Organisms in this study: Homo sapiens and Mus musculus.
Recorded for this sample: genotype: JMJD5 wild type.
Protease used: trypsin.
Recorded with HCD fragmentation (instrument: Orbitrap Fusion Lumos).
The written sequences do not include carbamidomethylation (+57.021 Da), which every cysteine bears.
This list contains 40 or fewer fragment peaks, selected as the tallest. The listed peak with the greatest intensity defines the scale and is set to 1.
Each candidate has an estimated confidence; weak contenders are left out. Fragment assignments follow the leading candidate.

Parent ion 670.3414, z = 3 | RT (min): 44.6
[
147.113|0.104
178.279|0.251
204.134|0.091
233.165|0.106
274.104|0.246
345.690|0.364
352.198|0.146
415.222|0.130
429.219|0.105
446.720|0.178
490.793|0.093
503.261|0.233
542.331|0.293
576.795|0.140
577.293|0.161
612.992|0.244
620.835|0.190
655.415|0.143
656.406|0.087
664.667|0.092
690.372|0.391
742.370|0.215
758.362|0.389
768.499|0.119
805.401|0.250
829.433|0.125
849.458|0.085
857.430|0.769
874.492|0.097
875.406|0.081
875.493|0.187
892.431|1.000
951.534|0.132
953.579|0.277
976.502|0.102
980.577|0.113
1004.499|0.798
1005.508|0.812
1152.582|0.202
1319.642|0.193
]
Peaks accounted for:
147.113 y1
577.293 y4
690.372 y5
345.690 y5^2
805.401 y6
892.431 y7
446.720 y7^2
1005.508 y8
503.261 y8^2
1152.582 y9
576.795 y9^2
612.992 y16^3
976.502 y17^2
758.362 b8
857.430 b9
429.219 b9^2
1004.499 b10
1319.642 b13
875.406 y7-NH3
829.433 a9
664.667 p-NH3^3
Match: GDGMRGLAVFISDIRNCK
Reliability: 99%
Modifications: only the fixed ones
Molecular formula: C84H141N27O26S2
Precursor mass error: +2.0 ppm
Explained intensity: 69%
Bond coverage: 10 of 17
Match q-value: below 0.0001